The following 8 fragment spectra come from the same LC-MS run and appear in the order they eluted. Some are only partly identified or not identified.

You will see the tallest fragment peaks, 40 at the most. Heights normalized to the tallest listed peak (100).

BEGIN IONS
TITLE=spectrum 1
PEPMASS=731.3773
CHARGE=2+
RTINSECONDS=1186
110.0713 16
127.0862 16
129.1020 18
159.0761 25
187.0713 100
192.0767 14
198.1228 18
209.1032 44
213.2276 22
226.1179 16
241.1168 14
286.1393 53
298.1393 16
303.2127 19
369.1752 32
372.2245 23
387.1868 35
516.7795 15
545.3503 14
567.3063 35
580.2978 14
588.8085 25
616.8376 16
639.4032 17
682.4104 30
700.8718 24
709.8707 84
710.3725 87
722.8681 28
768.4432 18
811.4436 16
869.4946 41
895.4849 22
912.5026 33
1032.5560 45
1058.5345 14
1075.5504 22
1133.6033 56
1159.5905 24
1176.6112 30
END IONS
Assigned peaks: {"110.0713": "H immonium", "129.1020": "y1-H2O", "159.0761": "a2", "187.0713": "b2", "209.1032": "internal HA", "286.1393": "b3", "303.2127": "y2", "369.1752": "b4-H2O", "387.1868": "b4", "545.3503": "y4", "580.2978": "y9-NH3^2", "588.8085": "y9^2", "682.4104": "y5", "722.8681": "precursor-NH3^2", "912.5026": "y7", "1058.5345": "y8-NH3", "1159.5905": "y9-NH3", "1176.6112": "y9"}
Hits:
1. DAVTYTEHAK[Carbamyl]RK, strong

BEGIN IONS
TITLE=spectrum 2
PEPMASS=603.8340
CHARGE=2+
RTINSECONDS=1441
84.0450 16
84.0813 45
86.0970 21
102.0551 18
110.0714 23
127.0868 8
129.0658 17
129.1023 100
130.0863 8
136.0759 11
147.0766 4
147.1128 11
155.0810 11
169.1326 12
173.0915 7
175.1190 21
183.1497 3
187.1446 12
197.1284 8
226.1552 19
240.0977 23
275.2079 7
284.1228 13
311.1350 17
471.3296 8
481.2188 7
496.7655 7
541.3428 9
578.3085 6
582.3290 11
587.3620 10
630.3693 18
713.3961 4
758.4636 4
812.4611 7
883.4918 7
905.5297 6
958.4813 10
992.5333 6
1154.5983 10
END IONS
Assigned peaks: {"84.0450": "E-H2O immonium", "84.0813": "K-NH3 immonium", "86.0970": "L/I immonium", "102.0551": "E immonium", "155.0810": "b2-H2O", "173.0915": "b2", "175.1190": "y1", "284.1228": "b3-H2O", "630.3693": "y5", "758.4636": "y6", "905.5297": "y7"}
Hits:
1. ATEFKGNK[Carbamyl]LR, moderate
2. ATEFK[Carbamyl]GNKLR, very weak

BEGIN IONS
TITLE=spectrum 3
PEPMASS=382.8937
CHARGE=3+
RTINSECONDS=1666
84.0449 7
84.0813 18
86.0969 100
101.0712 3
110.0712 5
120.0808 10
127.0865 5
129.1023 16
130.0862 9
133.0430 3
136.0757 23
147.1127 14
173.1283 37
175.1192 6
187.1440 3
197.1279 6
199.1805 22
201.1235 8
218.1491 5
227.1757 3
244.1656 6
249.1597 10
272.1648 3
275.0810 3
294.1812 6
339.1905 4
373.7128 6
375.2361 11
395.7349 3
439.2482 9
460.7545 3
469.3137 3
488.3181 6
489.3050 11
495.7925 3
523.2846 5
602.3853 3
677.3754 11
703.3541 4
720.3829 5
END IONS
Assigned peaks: none
Hits: not identified

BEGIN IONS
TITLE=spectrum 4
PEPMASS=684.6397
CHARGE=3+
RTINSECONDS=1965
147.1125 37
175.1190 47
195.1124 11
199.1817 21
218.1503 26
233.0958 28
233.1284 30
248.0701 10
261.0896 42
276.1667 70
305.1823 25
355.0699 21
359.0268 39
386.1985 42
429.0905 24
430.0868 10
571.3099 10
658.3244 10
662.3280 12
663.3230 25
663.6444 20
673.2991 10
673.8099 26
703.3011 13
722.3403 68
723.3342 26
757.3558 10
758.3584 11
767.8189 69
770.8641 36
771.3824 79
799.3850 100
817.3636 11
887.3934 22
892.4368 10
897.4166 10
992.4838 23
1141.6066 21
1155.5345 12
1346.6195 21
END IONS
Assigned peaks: {"175.1190": "y1", "233.0958": "a2", "261.0896": "b2", "276.1667": "y2", "673.8099": "y12^2", "722.3403": "y13^2", "770.8641": "y14^2", "887.3934": "y16-NH3^2", "1346.6195": "y12"}
Hits:
1. MEYSPPPNDETEAAKDTR isolated at M+1, strong

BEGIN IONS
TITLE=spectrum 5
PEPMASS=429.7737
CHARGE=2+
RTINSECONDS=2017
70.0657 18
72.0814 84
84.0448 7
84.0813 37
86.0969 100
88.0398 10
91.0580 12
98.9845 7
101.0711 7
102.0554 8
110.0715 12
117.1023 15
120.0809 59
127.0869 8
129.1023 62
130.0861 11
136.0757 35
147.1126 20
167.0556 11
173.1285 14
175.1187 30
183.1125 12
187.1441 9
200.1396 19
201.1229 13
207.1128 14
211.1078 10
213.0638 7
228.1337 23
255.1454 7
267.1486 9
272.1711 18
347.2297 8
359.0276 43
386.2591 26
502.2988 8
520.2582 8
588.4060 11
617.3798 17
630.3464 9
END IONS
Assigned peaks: none
Hits: none found

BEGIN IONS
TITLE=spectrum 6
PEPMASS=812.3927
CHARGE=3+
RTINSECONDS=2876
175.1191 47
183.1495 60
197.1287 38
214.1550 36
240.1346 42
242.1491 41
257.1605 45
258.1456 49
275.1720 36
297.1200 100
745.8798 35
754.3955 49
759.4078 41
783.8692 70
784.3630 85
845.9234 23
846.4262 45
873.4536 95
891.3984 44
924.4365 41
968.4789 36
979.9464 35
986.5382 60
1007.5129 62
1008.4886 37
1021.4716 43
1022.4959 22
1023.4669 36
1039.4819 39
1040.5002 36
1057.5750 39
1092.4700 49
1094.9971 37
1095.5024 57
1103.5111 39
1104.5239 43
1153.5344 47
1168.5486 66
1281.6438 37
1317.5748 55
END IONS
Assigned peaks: {"257.1605": "y2-H2O", "258.1456": "y2-NH3", "275.1720": "y2", "924.4365": "y17^2", "979.9464": "b18^2", "1023.4669": "b19^2", "1039.4819": "y19^2", "1094.9971": "y20-NH3^2", "1095.5024": "y20-NH3^2 M+1", "1103.5111": "y20^2"}
Hits:
1. KVQTELEDAEERADSAEGSLQK isolated at M+2, moderate
2. KVQ[Deamidated]TELEDAEERADSAEGSLQK isolated at M+1, very weak

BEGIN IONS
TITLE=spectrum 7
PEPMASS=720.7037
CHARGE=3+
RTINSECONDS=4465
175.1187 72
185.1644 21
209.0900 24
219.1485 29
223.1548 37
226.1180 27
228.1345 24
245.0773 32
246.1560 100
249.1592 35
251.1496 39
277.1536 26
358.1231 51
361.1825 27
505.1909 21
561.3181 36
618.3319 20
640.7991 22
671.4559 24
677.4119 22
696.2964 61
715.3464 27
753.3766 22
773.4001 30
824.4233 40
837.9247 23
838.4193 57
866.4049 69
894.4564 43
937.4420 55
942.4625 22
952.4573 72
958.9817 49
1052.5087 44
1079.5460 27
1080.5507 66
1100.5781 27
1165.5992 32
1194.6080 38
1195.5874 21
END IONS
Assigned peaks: {"175.1187": "y1", "226.1180": "b2-NH3", "246.1560": "y2", "361.1825": "y3", "773.4001": "y14^2", "837.9247": "y15^2", "838.4193": "y15^2 M+1", "894.4564": "y16^2", "958.9817": "y17^2"}
Hits:
1. NKELEAALEDTSRLLDDAR isolated at M+1, strong

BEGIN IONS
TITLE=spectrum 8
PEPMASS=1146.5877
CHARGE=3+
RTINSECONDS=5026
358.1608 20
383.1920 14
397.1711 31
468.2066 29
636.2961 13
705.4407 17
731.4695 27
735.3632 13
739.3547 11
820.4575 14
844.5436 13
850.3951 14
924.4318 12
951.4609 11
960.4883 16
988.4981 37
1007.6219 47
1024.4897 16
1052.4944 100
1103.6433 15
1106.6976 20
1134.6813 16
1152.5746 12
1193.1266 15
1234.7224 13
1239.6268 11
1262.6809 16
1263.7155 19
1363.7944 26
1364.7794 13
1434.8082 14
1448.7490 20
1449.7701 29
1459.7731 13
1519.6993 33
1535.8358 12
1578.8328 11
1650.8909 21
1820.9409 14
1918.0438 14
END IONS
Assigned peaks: {"383.1920": "internal PAVD", "397.1711": "internal PPSD", "468.2066": "internal PPSDA", "731.4695": "y7", "739.3547": "b8", "844.5436": "y8", "924.4318": "b10", "951.4609": "b21^2", "988.4981": "b12-CH4SO", "1007.6219": "y9", "1052.4944": "b12", "1106.6976": "y10", "1193.1266": "y23^2", "1234.7224": "y11", "1363.7944": "y12", "1434.8082": "y13", "1519.6993": "b17", "1650.8909": "y15", "1918.0438": "y18"}
Hits:
1. LGGGM[Oxidation]HGLGQGAPPSDAPAVDTAEQVYISSLALLK isolated at M+1, strong

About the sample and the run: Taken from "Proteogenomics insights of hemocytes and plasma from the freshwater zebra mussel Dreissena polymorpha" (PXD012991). The biological source of the sample is Dreissena polymorpha. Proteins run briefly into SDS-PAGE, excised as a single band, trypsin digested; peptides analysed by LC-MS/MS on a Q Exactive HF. Protein digestion was performed with trypsin.